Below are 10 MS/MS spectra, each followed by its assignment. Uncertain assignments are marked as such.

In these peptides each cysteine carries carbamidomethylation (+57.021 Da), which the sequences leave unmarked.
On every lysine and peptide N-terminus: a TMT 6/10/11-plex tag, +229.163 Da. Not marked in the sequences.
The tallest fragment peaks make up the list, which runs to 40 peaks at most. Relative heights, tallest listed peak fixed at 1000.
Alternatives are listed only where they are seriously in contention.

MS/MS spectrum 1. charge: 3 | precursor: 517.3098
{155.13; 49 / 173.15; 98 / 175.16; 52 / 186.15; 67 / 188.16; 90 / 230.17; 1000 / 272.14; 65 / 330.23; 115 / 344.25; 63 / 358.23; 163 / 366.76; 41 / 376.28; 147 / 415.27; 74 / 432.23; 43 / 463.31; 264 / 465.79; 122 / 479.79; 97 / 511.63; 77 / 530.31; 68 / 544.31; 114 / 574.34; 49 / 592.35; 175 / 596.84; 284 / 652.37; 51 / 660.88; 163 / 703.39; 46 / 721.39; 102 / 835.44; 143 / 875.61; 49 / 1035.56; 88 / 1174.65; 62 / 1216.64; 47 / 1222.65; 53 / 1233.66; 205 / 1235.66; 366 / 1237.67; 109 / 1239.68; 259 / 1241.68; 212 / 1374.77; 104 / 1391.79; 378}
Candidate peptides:
* QKNEESK	almost certain, 98%
Annotated peaks:
m/z 230.17: intact tag
m/z 330.23: a1
m/z 358.23: b1
m/z 376.28: y1
m/z 415.27: b3++
m/z 463.31: y2
m/z 479.79: b4++
m/z 511.63: p-NH3+++
m/z 544.31: b5++
m/z 574.34: y3-H2O
m/z 592.35: y3
m/z 721.39: y4
m/z 835.44: y5
m/z 1174.65: b6

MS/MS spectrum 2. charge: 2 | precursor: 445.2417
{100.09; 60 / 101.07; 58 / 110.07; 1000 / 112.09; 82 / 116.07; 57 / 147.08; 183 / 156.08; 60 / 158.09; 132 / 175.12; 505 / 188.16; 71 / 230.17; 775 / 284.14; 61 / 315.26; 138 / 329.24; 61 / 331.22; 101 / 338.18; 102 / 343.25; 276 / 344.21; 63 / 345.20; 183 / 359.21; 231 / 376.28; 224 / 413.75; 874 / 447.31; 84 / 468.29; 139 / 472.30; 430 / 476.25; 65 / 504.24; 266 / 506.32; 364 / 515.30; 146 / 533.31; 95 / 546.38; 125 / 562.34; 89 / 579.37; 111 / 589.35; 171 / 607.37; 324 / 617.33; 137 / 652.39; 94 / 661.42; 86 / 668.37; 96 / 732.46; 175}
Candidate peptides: no reliable match

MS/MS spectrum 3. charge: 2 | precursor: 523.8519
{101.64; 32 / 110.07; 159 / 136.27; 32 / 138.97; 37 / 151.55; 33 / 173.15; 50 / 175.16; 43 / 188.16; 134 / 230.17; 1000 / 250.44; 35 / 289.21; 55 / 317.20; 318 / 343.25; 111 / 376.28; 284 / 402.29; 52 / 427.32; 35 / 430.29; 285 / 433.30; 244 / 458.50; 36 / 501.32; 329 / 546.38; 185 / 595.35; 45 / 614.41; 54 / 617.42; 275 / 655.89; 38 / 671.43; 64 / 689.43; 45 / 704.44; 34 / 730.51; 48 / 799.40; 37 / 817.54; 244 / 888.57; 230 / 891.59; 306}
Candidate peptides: none found

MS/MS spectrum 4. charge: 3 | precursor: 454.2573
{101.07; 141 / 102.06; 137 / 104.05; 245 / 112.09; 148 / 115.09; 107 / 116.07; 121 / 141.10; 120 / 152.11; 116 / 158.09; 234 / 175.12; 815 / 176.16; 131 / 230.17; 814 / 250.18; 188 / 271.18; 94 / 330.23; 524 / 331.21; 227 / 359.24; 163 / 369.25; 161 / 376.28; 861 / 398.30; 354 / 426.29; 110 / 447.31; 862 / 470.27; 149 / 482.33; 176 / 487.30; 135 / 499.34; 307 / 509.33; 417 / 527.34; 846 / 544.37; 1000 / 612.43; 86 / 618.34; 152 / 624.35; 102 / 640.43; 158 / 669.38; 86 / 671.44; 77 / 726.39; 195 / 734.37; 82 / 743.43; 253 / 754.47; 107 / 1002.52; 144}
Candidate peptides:
* RLEDMQALR	highly likely, 85%
Annotated peaks:
m/z 101.07: immonium Q
m/z 102.06: immonium E
m/z 104.05: immonium M
m/z 112.09: immonium R-NH3
m/z 158.09: y1-NH3
m/z 175.12: y1
m/z 230.17: intact tag
m/z 271.18: y2-NH3
m/z 359.24: y3
m/z 470.27: y4-NH3
m/z 482.33: b2-NH3
m/z 487.30: y4
m/z 618.34: y5
m/z 743.43: b4
m/z 1002.52: b6

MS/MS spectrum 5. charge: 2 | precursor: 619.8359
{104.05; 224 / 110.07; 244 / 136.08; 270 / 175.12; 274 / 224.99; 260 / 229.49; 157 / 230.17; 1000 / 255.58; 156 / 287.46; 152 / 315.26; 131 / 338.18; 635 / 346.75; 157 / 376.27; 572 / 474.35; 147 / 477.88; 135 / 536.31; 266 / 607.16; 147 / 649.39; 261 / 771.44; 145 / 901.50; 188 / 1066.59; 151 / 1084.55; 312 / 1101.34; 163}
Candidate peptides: unidentified

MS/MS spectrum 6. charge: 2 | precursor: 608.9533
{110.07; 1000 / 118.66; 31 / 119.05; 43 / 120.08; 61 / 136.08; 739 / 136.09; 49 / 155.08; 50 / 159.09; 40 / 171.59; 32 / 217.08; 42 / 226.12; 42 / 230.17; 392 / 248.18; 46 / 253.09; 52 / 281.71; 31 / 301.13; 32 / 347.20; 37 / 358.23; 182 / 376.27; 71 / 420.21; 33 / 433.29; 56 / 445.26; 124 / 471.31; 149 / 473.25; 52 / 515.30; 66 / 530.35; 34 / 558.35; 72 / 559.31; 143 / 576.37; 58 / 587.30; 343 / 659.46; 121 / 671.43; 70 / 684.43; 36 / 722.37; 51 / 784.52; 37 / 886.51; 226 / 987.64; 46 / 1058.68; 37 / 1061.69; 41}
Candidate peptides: none found

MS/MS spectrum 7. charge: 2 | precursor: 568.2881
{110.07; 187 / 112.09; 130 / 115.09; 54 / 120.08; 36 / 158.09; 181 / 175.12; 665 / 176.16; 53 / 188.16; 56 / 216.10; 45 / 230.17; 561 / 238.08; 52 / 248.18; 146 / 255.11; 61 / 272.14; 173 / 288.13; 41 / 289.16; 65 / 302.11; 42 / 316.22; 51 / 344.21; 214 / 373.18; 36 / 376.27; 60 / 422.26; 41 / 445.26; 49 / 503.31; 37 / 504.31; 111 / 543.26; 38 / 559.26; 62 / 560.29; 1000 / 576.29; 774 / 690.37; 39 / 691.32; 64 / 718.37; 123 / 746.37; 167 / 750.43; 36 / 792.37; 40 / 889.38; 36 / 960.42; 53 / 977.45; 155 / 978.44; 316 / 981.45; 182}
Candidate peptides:
* NTDWTNR	highly likely, 90%
Annotated peaks:
m/z 112.09: immonium R-NH3
m/z 158.09: y1-NH3
m/z 175.12: y1
m/z 216.10: int(TN)
m/z 230.17: intact tag
m/z 272.14: y2-NH3
m/z 288.13: int(WT)
m/z 289.16: y2
m/z 302.11: int(DW)
m/z 316.22: a1
m/z 344.21: b1
m/z 373.18: y3-NH3
m/z 445.26: b2
m/z 543.26: b3-NH3
m/z 559.26: y4-NH3
m/z 560.29: b3
m/z 576.29: y4
m/z 691.32: y5
m/z 746.37: b4
m/z 792.37: y6

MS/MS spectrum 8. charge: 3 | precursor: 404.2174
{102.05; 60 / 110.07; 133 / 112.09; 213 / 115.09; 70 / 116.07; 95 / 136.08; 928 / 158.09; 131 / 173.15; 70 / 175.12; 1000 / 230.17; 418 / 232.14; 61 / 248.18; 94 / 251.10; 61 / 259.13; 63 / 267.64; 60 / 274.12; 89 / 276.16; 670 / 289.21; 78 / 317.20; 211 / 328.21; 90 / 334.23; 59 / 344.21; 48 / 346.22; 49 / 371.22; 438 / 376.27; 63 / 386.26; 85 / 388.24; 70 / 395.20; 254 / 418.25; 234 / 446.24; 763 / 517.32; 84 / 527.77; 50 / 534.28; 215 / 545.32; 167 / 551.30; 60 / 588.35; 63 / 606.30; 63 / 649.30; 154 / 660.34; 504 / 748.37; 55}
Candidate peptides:
* SEVDYGRR	highly likely, 90%
Annotated peaks:
m/z 102.05: immonium E
m/z 112.09: immonium R-NH3
m/z 136.08: immonium Y
m/z 158.09: y1-NH3
m/z 175.12: y1
m/z 230.17: intact tag
m/z 267.64: y4-NH3++
m/z 276.16: y4++
m/z 289.21: a1
m/z 317.20: b1
m/z 371.22: y3-NH3
m/z 388.24: y3
m/z 418.25: a2
m/z 446.24: b2
m/z 517.32: a3
m/z 534.28: y4-NH3
m/z 545.32: b3
m/z 551.30: y4
m/z 649.30: y5-NH3
m/z 660.34: b4
m/z 748.37: y6-NH3

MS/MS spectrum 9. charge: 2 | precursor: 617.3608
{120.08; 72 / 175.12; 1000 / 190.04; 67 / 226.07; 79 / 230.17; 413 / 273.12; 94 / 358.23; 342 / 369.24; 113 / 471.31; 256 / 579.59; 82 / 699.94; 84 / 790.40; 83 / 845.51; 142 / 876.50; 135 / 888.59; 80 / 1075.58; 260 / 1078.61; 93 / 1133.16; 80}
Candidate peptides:
* QLFLGGVDR	more likely than not, 80%
Annotated peaks:
m/z 120.08: immonium F
m/z 175.12: y1
m/z 230.17: intact tag
m/z 273.12: y2-NH3
m/z 358.23: b1
m/z 471.31: b2
m/z 845.51: b6
m/z 876.50: y8

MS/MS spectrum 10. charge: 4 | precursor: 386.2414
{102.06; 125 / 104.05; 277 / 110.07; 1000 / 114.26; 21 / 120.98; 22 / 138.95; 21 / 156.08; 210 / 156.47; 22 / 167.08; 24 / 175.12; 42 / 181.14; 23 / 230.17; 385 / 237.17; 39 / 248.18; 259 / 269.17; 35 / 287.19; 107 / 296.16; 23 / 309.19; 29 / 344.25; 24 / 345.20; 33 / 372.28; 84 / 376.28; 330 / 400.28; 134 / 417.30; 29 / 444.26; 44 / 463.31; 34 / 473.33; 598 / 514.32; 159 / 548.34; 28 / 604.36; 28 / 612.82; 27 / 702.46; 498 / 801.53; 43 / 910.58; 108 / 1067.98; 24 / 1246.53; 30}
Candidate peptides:
* KDVHMPK	more likely than not, 80%
Annotated peaks:
m/z 104.05: immonium M
m/z 110.07: immonium H
m/z 230.17: intact tag
m/z 237.17: y2++
m/z 376.28: y1
m/z 473.33: y2
m/z 702.46: b2
m/z 801.53: b3

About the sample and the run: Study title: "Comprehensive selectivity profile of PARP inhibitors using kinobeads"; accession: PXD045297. This one is from Homo sapiens. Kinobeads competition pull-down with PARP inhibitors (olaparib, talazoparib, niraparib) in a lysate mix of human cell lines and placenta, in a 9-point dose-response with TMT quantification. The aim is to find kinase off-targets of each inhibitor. Protein digestion was performed with trypsin.